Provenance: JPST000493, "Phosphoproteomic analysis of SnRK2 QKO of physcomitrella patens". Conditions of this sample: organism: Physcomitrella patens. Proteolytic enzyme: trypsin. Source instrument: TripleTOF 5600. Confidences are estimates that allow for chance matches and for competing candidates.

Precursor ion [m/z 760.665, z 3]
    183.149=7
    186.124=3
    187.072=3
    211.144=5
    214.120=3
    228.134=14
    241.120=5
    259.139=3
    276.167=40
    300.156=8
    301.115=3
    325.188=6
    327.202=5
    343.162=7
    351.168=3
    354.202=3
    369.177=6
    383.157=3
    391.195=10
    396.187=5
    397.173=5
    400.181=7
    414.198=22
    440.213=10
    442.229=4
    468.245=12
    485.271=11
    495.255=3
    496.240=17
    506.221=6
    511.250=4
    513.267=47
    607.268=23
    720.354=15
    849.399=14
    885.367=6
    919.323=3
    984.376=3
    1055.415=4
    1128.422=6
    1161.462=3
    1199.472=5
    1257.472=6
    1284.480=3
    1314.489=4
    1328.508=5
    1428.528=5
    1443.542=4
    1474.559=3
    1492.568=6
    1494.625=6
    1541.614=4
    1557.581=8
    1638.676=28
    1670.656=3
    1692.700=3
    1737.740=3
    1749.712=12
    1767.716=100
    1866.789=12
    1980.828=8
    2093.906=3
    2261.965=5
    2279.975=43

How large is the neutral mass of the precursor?
First m/z − 1.00728, then × 3: 2278.973 Da.

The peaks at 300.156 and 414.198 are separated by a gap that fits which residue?
The difference is 114.042, which corresponds to asparagine (N), residue mass 114.043.

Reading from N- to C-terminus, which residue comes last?
Arginine, i.e. R.

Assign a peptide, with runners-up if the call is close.
ADLNVPLNDAC[Glutathione]EITDDTR
Match confidence: 90%

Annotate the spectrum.
276.167: y2
391.195: y3
506.221: y4
607.268: y5
720.354: y6
849.399: y7
1257.472: y8
1328.508: y9
1443.542: y10
1557.581: y11
1670.656: y12
1767.716: y13
1866.789: y14
1980.828: y15
2093.906: y16
187.072: b2
300.156: b3
414.198: b4
513.267: b5
259.139: y2-NH3
1749.712: y13-H2O
396.187: b4-H2O
397.173: b4-NH3
495.255: b5-H2O
496.240: b5-NH3
485.271: a5
2279.975: prec
183.149: int. PL-CO
186.124: int. NV-CO
211.144: int. PL
214.120: int. NV
228.134: int. LN
301.115: int. NDA
325.188: int. PLN
327.202: int. LNV
343.162: int. DLN
440.213: int. PLND
442.229: int. DLNV
511.250: int. PLNDA
919.323: int. PLNDAC[Glutathione]

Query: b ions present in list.
b2, b3, b4 and b5.

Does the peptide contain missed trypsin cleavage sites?
There are none.

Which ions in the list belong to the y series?
y2, y3, y4, y5, y6, y7, y8, y9, y10, y11, y12, y13, y14, y15 and y16.